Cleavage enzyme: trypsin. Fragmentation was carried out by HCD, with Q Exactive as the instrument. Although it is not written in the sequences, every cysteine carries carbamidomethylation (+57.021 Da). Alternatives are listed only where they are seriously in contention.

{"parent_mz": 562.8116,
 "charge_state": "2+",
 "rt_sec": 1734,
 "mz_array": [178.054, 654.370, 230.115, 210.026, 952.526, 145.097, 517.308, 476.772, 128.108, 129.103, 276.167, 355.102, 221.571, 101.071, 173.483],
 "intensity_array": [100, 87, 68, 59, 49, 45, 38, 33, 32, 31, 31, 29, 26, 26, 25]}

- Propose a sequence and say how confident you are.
  TAGQLHLQTR
Estimated confidence: confident

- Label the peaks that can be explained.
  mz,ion
101.071,imm(Q)
145.097,a2
230.115,b3
276.167,y2
476.772,y8^2+
517.308,y4
654.370,y5
952.526,y8

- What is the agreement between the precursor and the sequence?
  Theoretical m/z 562.8122; mass error -1.0 ppm.

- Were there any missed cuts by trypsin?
  None.

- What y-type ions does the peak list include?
  y2, y4, y5 and y8.